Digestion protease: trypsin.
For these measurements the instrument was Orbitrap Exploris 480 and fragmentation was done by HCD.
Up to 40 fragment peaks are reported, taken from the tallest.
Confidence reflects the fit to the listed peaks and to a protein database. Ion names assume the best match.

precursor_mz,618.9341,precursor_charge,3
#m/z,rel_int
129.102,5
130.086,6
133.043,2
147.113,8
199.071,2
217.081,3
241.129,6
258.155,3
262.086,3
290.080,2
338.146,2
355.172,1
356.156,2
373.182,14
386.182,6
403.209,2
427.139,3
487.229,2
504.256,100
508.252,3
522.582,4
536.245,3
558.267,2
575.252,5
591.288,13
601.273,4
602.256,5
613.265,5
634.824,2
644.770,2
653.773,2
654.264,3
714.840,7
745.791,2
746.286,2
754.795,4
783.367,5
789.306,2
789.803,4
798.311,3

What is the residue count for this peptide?
Residue count: 15.

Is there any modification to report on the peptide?
Yes, the peptide has carbamidomethylation on C1 and carbamidomethylation on C4.

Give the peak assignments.
ion	m/z
y(1)	147.11
y(11)++	634.82
y(12)++	714.84
y(13)++	783.37
y(13)+++	522.58
b(2)	290.08
b(3)	427.14
b(12)++	754.80
b(13)++	798.31
y(1)-H2O	129.10
y(1)-NH3	130.09
b(12)-H2O++	745.79
b(12)-NH3++	746.29
b(13)-H2O++	789.31
b(13)-NH3++	789.80
a(1)	133.04
a(2)	262.09
p-NH3+++	613.27

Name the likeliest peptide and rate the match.
* C(+57.02)EHC(+57.02)GMRFTQSNSLK (prob. 0.90)